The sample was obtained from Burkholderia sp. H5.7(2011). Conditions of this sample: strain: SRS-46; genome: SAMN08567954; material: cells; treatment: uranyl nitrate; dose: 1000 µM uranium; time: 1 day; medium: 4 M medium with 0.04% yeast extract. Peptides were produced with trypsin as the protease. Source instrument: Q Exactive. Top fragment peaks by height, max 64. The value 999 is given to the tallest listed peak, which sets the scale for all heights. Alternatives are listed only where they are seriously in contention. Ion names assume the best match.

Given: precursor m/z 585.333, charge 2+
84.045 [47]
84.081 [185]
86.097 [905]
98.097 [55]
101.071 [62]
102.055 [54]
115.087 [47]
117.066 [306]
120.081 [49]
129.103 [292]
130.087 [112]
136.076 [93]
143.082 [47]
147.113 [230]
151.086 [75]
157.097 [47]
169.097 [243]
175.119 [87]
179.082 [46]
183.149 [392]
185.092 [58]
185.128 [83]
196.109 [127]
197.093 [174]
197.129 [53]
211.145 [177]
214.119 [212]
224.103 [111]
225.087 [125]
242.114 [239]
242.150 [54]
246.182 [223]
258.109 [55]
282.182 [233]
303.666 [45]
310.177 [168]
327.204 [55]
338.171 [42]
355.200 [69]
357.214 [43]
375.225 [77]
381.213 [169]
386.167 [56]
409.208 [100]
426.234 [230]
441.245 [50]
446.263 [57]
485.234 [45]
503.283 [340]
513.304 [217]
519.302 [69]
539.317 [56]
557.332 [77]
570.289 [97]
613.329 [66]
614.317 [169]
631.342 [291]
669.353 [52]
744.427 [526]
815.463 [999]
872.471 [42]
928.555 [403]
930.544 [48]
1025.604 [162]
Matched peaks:
84.045  imm. E-H2O
84.081  imm. K-NH3
86.097  imm. L/I
101.071  imm. Q
102.055  imm. E
117.066  a(1)
129.103  y(1)-H2O
130.087  y(1)-NH3
147.113  y(1)
183.149  internal PI-CO
185.128  internal IA
211.145  internal PI
214.119  a(2)
224.103  b(2)-H2O
242.114  b(2)
242.150  internal LQ
246.182  y(2)
258.109  internal GAE
282.182  internal PIA
327.204  a(3)
355.200  b(3)
357.214  y(3)-H2O
375.225  y(3)
386.167  internal QGAE
426.234  b(4)
446.263  y(4)
503.283  y(5)
513.304  y(10)(2+)
539.317  b(5)
613.329  y(6)-H2O
614.317  y(6)-NH3
631.342  y(6)
744.427  y(7)
815.463  y(8)
928.555  y(9)
1025.604  y(10)
Ranked matches:
1. [Carbamidomethyl]-SPIALQGAEVK	80%
2. none of these	20%